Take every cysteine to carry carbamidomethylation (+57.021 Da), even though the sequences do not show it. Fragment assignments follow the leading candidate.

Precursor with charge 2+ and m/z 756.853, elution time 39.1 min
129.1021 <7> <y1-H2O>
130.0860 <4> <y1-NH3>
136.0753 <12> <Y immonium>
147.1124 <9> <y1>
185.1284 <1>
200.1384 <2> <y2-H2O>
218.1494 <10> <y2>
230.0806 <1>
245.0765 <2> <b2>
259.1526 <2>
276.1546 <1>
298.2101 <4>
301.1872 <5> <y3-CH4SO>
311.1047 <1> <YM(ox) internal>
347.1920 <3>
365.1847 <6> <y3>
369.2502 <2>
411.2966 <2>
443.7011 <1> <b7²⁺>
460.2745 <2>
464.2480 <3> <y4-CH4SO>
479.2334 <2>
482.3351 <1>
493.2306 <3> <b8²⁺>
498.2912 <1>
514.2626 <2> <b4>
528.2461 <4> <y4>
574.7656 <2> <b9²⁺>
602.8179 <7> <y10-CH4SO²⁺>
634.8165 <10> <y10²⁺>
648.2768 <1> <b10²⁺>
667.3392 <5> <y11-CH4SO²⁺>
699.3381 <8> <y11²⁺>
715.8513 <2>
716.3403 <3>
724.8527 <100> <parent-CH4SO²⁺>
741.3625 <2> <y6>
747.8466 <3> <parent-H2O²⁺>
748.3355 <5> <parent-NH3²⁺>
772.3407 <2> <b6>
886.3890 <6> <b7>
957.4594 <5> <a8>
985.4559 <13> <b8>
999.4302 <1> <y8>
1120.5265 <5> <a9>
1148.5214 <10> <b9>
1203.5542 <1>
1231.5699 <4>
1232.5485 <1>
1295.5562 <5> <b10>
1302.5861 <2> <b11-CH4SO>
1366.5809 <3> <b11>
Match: DELREENVYM(ox)AK [secure, 99%]
Chemical formula: C63H101N17O24S; Calculated monoisotopic mass: 1511.6926 Da; Explained intensity: 89%; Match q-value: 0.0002; Source protein: 14-3-3 domain-containing protein (AXG93_1130s1190, A0A176VJA6); Measured neutral mass: 1511.691 Da

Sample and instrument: This one is from Marchantia polymorpha. Sample details: run type: fraction series; material: thallus with rhizoids; pooled conditions: Tak-1, Tak-2, Mpfer-1, Mpmri-1; extract: strong cation exchange fractionation; fraction: SCX fraction 6. Digestion: trypsin. The measurements used Q Exactive Plus as the mass spectrometer and HCD for fragmentation.